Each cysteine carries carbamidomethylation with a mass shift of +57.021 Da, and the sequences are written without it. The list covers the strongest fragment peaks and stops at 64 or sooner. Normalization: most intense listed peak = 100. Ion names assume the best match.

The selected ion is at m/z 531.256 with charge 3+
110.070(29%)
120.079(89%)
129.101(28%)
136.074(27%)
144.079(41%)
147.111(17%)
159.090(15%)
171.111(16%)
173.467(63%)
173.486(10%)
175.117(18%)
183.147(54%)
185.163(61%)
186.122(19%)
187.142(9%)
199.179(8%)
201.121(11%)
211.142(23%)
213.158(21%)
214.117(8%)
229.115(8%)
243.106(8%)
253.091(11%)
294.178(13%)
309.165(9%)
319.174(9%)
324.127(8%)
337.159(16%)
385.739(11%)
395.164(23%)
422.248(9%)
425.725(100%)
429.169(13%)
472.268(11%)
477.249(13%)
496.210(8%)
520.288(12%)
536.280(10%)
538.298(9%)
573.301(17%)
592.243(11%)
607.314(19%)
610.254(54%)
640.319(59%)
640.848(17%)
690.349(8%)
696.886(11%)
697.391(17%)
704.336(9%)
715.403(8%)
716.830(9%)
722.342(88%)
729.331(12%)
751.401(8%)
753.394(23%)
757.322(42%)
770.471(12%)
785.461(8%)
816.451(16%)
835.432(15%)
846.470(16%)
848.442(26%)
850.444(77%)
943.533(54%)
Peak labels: 147.111 y1 | 294.178 y2 | 536.280 y5 | 607.314 y6 | 722.342 y7 | 835.432 y8 | 253.091 b2 | 324.127 b3 | 395.164 b4 | 496.210 b5 | 610.254 b6 | 757.322 b7 | 129.101 y1-H2O | 704.336 y7-H2O | 592.243 b6-H2O | 729.331 a7 | 243.106 internal-AGN | 110.070 imm H | 120.079 imm F
Candidate: HDAATNFIDAGNAFK 99%
Molecular formula: C70H102N20O23; Explained intensity: 33%; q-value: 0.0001

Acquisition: Biological source: Labeo rohita. SDS lysis, FASP trypsin digestion, C18 tip cleanup; 1 ug peptides on Easy-nLC 1200 with Orbitrap Fusion, 120 min gradient, DDA, label-free quantification. The sample: material: intestine tissue; treatment: vehicle (PBS injection); time: 48 hours post infection. Proteins were proteolysed with trypsin. Recorded with HCD fragmentation (instrument: Orbitrap Fusion).